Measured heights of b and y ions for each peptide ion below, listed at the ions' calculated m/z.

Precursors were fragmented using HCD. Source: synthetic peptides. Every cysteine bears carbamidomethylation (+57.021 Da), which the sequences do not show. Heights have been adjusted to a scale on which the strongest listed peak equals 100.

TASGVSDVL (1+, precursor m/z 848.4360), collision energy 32
{173.092, 63} [b2]
{231.170, 27} [y2]
{260.124, 30} [b3]
{317.146, 100} [b4]
{346.197, 1} [y3]
{416.214, 96} [b5]
{433.229, 6} [y4]
{503.246, 16} [b6]
{532.298, 1} [y5]
{618.273, 69} [b7]
{717.341, 13} [b8]

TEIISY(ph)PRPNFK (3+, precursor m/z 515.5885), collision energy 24
{231.098, 33} [b2]
{344.182, 5} [b3]
{501.234, 2} [y7++]
{544.750, 23} [y8++]
{601.292, 43} [y9++]
{657.834, 100} [y10++]
{722.355, 7} [y11++]
{758.431, 5} [y6]
{1088.492, 6} [y8]

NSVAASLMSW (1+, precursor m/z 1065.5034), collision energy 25
{292.129, 47} [y2]
{301.151, 45} [b3]
{372.188, 44} [b4]
{423.170, 16} [y3]
{443.225, 67} [b5]
{530.257, 67} [b6]
{643.341, 78} [b7]
{694.323, 36} [y6]
{765.360, 22} [y7]
{774.381, 100} [b8]
{861.413, 84} [b9]
{864.428, 27} [y8]

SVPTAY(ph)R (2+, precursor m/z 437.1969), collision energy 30
{175.119, 6} [y1]
{187.108, 10} [b2]
{344.147, 100} [y5++]
{418.149, 4} [y2]
{489.186, 33} [y3]
{590.233, 68} [y4]
{687.286, 64} [y5]

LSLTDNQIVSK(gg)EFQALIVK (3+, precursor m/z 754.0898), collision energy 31
{147.113, 31} [y1]
{201.123, 89} [b2]
{246.181, 54} [y2]
{314.207, 8} [b3]
{359.265, 39} [y3]
{415.255, 16} [b4]
{472.349, 22} [y4]
{530.282, 5} [b5]
{543.386, 38} [y5]
{595.351, 29} [y9++]
{638.867, 47} [y10++]
{644.325, 5} [b6]
{657.357, 5} [b11++]
{671.445, 30} [y6]
{688.401, 34} [y11++]
{744.943, 15} [y12++]
{772.384, 25} [b7]
{808.972, 8} [y13++]
{818.513, 60} [y7]
{865.994, 28} [y14++]
{885.468, 12} [b8]
{894.960, 6} [b15++]
{923.507, 40} [y15++]
{947.556, 71} [y8]
{951.502, 8} [b16++]
{974.031, 100} [y16++]
{984.536, 7} [b9]
{1030.573, 45} [y17++]
{1074.089, 46} [y18++]
{1189.694, 22} [y9]
{1276.726, 79} [y10]
{1375.794, 58} [y11]
{1488.878, 12} [y12]

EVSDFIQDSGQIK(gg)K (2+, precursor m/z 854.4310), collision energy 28
{147.113, 17} [y1]
{229.118, 15} [b2]
{389.251, 38} [y2]
{431.177, 13} [b4]
{502.335, 16} [y3]
{578.246, 30} [b5]
{687.415, 18} [y5]
{691.330, 16} [b6]
{696.859, 6} [y11++]
{740.376, 25} [y12++]
{774.447, 50} [y6]
{789.910, 5} [y13++]
{819.388, 8} [b7]
{889.474, 72} [y7]
{934.415, 5} [b8]
{1017.532, 100} [y8]
{1130.616, 62} [y9]
{1277.685, 20} [y10]
{1392.712, 12} [y11]
{1479.744, 19} [y12]

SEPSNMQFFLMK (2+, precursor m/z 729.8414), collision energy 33
{147.113, 35} [y1]
{217.082, 34} [b2]
{278.153, 40} [y2]
{391.237, 22} [y3]
{515.210, 2} [b5]
{538.306, 25} [y4]
{621.804, 100} [y10++]
{685.374, 28} [y5]
{813.433, 21} [y6]
{944.473, 23} [y7]
{1058.516, 36} [y8]
{1145.548, 50} [y9]
{1242.601, 36} [y10]

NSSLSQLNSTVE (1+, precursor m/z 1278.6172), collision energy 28
{202.082, 26} [b2]
{402.198, 31} [b4]
{489.230, 19} [b5]
{549.251, 14} [y5]
{617.289, 48} [b6]
{662.336, 18} [y6]
{730.373, 100} [b7]
{790.394, 16} [y7]
{844.416, 41} [b8]
{931.448, 45} [b9]
{1131.564, 32} [b11]

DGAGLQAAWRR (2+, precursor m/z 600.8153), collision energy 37
{173.056, 13} [b2]
{175.119, 22} [y1]
{244.093, 9} [b3]
{301.114, 17} [b4]
{330.190, 2} [y5++]
{331.220, 1} [y2]
{394.220, 3} [y6++]
{414.198, 5} [b5]
{450.762, 4} [y7++]
{479.272, 7} [y8++]
{514.791, 5} [y9++]
{517.299, 2} [y3]
{543.302, 100} [y10++]
{588.336, 3} [y4]
{659.374, 5} [y5]
{787.432, 5} [y6]
{957.538, 2} [y8]
{1026.512, 3} [b10]

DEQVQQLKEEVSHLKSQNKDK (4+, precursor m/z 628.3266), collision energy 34
{147.113, 62} [y1]
{245.077, 100} [b2]
{262.140, 39} [y2]
{373.135, 42} [b3]
{390.235, 13} [y3]
{424.235, 9} [y7++]
{472.204, 8} [b4]
{480.777, 11} [y8++]
{504.278, 9} [y4]
{549.307, 18} [y9++]
{555.281, 7} [b14+++]
{557.300, 11} [y14+++]
{592.823, 16} [y10++]
{632.336, 33} [y5]
{642.357, 22} [y11++]
{680.367, 19} [y17+++]
{706.878, 15} [y12++]
{713.390, 47} [y18+++]
{719.368, 48} [y6]
{756.077, 18} [y19+++]
{771.400, 44} [y13++]
{835.447, 37} [y14++]
{847.463, 43} [y7]
{891.989, 19} [y15++]
{956.018, 16} [y16++]
{960.547, 26} [y8]
{1020.048, 10} [y17++]
{1184.638, 8} [y10]

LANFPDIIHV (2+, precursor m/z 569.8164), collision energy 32
{118.086, 5} [y1]
{185.128, 37} [b2]
{255.145, 79} [y2]
{299.171, 56} [b3]
{347.200, 12} [y6++]
{368.229, 19} [y3]
{446.240, 5} [b4]
{481.313, 11} [y4]
{596.340, 10} [y5]
{693.393, 100} [y6]
{840.461, 18} [y7]
{954.504, 24} [y8]
{1025.542, 16} [y9]

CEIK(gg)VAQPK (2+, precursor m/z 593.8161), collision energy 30
{147.113, 9} [y1]
{244.166, 100} [y2]
{290.081, 70} [b2]
{372.224, 11} [y3]
{392.737, 8} [y6++]
{403.165, 18} [b3]
{443.261, 34} [y4]
{449.279, 19} [y7++]
{542.330, 42} [y5]
{645.302, 8} [b4]
{744.371, 8} [b5]
{784.468, 56} [y6]
{815.408, 8} [b6]
{897.552, 46} [y7]
{943.467, 16} [b7]
{1026.594, 8} [y8]

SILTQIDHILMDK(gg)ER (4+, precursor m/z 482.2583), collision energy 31
{175.119, 13} [y1]
{201.123, 68} [b2]
{304.162, 14} [y2]
{453.229, 5} [y6++]
{538.275, 11} [y12+++]
{546.299, 17} [y3]
{578.301, 15} [y8++]
{635.814, 19} [y9++]
{661.326, 36} [y4]
{692.356, 49} [y10++]
{756.385, 52} [y11++]
{792.367, 49} [y5]
{806.909, 100} [y12++]
{905.451, 65} [y6]
{1018.535, 19} [y7]
{1155.594, 6} [y8]
{1270.621, 5} [y9]

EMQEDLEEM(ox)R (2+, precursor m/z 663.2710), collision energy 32
{175.119, 23} [y1]
{261.090, 14} [b2]
{322.154, 39} [y2]
{347.165, 2} [y5++]
{389.149, 15} [b3]
{451.197, 61} [y3]
{469.200, 6} [y7++]
{518.192, 2} [b4]
{533.229, 5} [y8++]
{580.240, 97} [y4]
{693.324, 65} [y5]
{808.351, 90} [y6]
{937.393, 100} [y7]
{1065.452, 46} [y8]